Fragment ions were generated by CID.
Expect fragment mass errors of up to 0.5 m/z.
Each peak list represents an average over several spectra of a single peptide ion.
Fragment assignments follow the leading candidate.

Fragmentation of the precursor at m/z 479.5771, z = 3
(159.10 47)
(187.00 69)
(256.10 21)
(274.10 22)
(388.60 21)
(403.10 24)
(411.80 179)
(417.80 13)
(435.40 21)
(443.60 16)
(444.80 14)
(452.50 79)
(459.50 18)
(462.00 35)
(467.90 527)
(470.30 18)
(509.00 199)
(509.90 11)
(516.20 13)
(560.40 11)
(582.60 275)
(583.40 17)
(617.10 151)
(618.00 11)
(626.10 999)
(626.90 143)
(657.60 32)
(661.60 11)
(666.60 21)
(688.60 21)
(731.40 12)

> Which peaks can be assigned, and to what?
{"452.50": "y7^2+", "509.00": "y8^2+", "582.60": "y9^2+", "626.10": "y10^2+", "187.00": "b2", "274.10": "b3", "617.10": "y10-H2O^2+", "411.80": "y10-H2O^3+", "256.10": "b3-H2O", "403.10": "b4-H2O", "159.10": "a2"}

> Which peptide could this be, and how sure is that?
DASFIQNTYLHK [firm]

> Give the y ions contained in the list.
y7, y8, y9 and y10.

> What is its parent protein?
Vitellogenin-2 (VTG2, P02845), residues 1008 to 1019.

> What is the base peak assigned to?
Ion y10^2+ is the peak at m/z 626.10: the last 10 residues (SFIQNTYLHK), charge 2+.